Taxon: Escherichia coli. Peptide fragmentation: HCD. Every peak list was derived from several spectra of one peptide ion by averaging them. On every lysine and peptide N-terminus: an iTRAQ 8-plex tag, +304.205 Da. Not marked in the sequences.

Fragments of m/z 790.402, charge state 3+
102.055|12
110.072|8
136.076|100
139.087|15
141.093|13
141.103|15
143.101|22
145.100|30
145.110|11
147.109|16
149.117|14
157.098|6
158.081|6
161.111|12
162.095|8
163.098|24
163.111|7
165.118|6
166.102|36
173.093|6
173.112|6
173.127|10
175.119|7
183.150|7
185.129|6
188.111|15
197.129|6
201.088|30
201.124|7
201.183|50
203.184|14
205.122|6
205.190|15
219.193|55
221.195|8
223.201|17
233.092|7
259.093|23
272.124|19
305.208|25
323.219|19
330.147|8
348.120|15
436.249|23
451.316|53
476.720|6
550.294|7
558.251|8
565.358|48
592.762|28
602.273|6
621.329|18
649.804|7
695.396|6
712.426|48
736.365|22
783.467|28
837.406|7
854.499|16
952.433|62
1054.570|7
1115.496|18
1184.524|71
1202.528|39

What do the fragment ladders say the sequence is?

Since the precursor at m/z 790.402 has charge 3+, its neutral mass is 2368.184 Da.

y series (read from the C-terminus; start 19.018, water plus a proton):
y1 451.316: +432.298 = K(+304.21)
y2 565.358: +114.042 = N
y3 712.426: +147.068 = F
y4 783.467: +71.041 = A
y5 854.499: +71.032 = A
y7 1054.570: +200.071 = a gap, perhaps A + E, or C + P
Intact peptide (MH+) less the final y ion: 1314.62 = a gap that this step does not resolve

b series, N-terminal end first, starting from the mass of a proton (1.007):
b1 436.249: +435.242 = M with the terminal +304.21
b2 550.294: +114.045 = N
b3 621.329: +71.035 = A
b4 736.365: +115.036 = D
b5 837.406: +101.041 = T
b6 952.433: +115.027 = D
b7 1115.496: +163.063 = Y
b8 1202.528: +87.032 = S

The complement of y 1054.570 lies 113.10 from b 1202.528: L/I

From these steps alone: MNADTDYSL<200.071>AAFNK. L is written for L/I.

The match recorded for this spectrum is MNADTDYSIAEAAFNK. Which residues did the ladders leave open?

200.071 = AE (calculated 200.080)
Whole peptide: calculated 2368.183 Da, measured 2368.184.

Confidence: 0.99
Ion assignments: immonium E 102.055, immonium Y 136.076, AE-28 internal 173.093, SI-28 internal 173.127, IA internal 185.129, AE internal 201.088, SI internal 201.124, AEA internal 272.124, tag ion 305.208, b(1) 436.249, y(1) 451.316, b(2) 550.294, y(2) 565.358, b(3) 621.329, y(3)-17 695.396, y(3) 712.426, b(4) 736.365, y(4) 783.467, b(5) 837.406, y(5) 854.499, b(6) 952.433, y(7) 1054.570, b(7) 1115.496, b(8)-18 1184.524, b(8) 1202.528